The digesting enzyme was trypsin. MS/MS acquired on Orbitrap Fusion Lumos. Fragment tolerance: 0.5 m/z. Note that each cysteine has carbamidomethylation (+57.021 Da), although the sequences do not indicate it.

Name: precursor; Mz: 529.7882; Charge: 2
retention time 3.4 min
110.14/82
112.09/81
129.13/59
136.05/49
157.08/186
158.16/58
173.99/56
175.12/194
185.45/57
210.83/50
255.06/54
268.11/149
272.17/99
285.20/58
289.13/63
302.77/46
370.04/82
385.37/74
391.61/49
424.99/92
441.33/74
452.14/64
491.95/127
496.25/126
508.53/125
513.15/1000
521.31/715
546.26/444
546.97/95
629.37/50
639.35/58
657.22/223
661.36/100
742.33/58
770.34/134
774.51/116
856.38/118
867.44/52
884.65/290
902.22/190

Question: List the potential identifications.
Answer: RQIDGSLNR [0.99]

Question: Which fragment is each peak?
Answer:
ion	m/z
b4	513.15
y5	546.26
b6	657.22
y1	175.12
y8	902.22
y1-H2O	157.08
b2-NH3	268.11
b7	770.34
b4-NH3	496.25
a8	856.38
y7	774.51
y6	661.36
y2-NH3	272.17
a3	370.04
y2	289.13
a1	129.13
a7	742.33
b2	285.20
b6-H2O	639.35
b8-NH3	867.44
a6	629.37

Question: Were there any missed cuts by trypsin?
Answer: 1, after R1.

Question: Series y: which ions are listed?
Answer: y1, y2, y5, y6, y7 and y8.

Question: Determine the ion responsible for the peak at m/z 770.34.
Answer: The m/z 770.34 peak is b7, meaning the first 7 residues (RQIDGSL), charge 1+.

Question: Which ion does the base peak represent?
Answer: The peak at m/z 513.15 is b4: the first 4 residues (RQID), charge 1+.